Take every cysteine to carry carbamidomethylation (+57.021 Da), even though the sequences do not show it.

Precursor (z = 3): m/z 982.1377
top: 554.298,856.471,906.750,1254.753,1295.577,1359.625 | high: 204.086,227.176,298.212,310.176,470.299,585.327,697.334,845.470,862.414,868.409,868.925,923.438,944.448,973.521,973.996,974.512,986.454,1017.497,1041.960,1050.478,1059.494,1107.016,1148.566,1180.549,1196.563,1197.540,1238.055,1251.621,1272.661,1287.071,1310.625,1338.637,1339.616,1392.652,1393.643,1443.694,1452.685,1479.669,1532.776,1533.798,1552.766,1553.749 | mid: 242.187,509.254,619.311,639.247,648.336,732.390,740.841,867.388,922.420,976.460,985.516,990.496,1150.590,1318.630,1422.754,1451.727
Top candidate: LLKDDFLQQNSYSPYDRFCPFYK (prob. 99%)
Modifications: only the fixed ones
Share of listed intensity explained: 47%
Cleavages seen: 14 of 22
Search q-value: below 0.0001
Taxon: Nasonia vitripennis
Precursor neutral mass: 2943.391 Da
Order taken from the database: K3-D4, N10-Y12, Y15-D16, R17-C19, P20-F21, Y22-K23
Fragment assignments:
mz,ion
227.176,b2
242.187,internal LK
310.176,y2
470.299,b4
509.254,y7 2+
554.298,y4
585.327,b5
732.390,b6
845.470,b7
906.750,y21 3+
922.420,y14 2+
944.448,y22 3+
973.521,b8
976.460,p-NH3 3+
986.454,y15 2+
1017.497,y7
1041.960,y16-NH3 2+
1050.478,y16 2+
1107.016,y17 2+
1180.549,y18 2+
1238.055,y19 2+
1287.071,y20-NH3 2+
1295.577,y9
1359.625,y21 2+
1392.652,y10
1479.669,y11
1552.766,b13

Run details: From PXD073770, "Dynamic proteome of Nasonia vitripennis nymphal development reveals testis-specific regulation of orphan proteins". The sample was prepared from Nasonia vitripennis. The proteins were cleaved with trypsin. MS used: Q Exactive HF.